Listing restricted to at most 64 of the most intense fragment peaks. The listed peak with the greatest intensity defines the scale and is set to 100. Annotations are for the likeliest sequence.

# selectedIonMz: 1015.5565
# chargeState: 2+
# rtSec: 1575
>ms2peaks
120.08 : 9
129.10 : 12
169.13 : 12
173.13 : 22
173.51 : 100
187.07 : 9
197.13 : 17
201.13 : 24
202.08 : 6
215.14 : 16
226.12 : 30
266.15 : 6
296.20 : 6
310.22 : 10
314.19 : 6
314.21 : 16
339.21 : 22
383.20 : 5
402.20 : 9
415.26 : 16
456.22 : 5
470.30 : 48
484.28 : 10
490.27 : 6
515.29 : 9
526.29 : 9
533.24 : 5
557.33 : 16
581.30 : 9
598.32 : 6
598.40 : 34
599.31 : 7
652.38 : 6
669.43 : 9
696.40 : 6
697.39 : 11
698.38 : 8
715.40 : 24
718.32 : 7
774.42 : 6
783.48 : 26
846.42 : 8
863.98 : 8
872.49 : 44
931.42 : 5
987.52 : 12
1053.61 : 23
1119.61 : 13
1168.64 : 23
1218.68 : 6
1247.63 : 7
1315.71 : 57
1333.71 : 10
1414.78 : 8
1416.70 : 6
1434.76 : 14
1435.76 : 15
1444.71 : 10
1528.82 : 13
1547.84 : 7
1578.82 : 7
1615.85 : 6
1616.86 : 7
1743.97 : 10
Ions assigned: 120.08 [immonium F], 173.13 [a2], 197.13 [int. LT-H2O], 201.13 [b2], 202.08 [int. SN], 215.14 [int. LT], 226.12 [int. PQ], 296.20 [b3-H2O], 314.19 [int. NAK], 314.21 [b3], 339.21 [int. PQL], 402.20 [int. TSNV], 415.26 [b4], 470.30 [y4], 484.28 [b5-H2O], 598.32 [b6-H2O], 598.40 [y5], 599.31 [b6-NH3], 669.43 [y6], 697.39 [b7-H2O], 698.38 [b7-NH3], 715.40 [b7], 783.48 [y7], 1053.61 [y10], 1168.64 [y11], 1247.63 [b12], 1315.71 [y12], 1414.78 [y13], 1528.82 [y14], 1615.85 [y15], 1616.86 [y15 13C]
Proposed peptide: SILTSNVFDGNVNAKPQLL
How sure: 0.99
Alternatives: nothing close
Molecular formula: C90H148N24O29; Monoisotopic mass: 2029.0844 Da; Error: +6.9 ppm; Bond coverage: 12 of 18; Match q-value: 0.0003; Protein's organism: Saccharomyces cerevisiae; Precursor neutral mass: 2029.098 Da; Residues whose order the peaks leave open: S1-I2, G10-V12, P16-L19

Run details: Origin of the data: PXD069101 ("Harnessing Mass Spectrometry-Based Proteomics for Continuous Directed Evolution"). The sample was taken from Saccharomyces cerevisiae. Sample details: method: nano C18 LC, Orbitrap Fusion DDA, label-free. The proteins underwent trypsin digestion. Fragmentation mode: HCD.